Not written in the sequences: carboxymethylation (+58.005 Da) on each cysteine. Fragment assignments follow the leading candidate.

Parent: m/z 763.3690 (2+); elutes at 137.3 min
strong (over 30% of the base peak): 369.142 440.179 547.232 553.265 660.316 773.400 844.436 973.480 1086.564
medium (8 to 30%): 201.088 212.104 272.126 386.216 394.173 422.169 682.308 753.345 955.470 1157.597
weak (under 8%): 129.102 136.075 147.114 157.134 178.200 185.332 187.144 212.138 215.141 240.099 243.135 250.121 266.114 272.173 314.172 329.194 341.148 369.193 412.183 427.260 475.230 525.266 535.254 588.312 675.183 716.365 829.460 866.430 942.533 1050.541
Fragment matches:
272.173  y2
329.194  y3
386.216  y4
547.232  y5
660.316  y6
773.400  y7
844.436  y8
973.480  y9
1086.564  y10
1157.597  y11
240.099  b3
369.142  b4
440.179  b5
553.265  b6
682.308  b7
753.345  b8
866.430  b9
369.193  y4-NH3
955.470  y9-H2O
422.169  b5-H2O
535.254  b6-H2O
212.104  a3
341.148  a4
412.183  a5
525.266  a6
201.088  int(AE)
215.141  int(LE-CO)
243.135  int(LE)
272.126  int(AEA)
314.172  int(EAL)
427.260  int(LEAL)
Candidate: (pyro)-QGAEALEALLCGGPR
Match confidence: confident
Other contenders: none
Mods: cyclisation to pyroglutamate on the N-terminus
Theoretical neutral mass: 1524.7242 Da
Intensity explained: 91%
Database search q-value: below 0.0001
Measured neutral mass: 1524.723 Da

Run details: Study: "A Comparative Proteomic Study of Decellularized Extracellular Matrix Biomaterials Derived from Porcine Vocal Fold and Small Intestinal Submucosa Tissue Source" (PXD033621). The sample was prepared from Sus scrofa. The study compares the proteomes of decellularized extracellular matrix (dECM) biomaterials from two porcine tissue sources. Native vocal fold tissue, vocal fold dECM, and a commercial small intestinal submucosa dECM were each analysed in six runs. Sample details: material: vocal fold; treatment: decellularized. Proteolysis was carried out with trypsin. The data come from Orbitrap Fusion.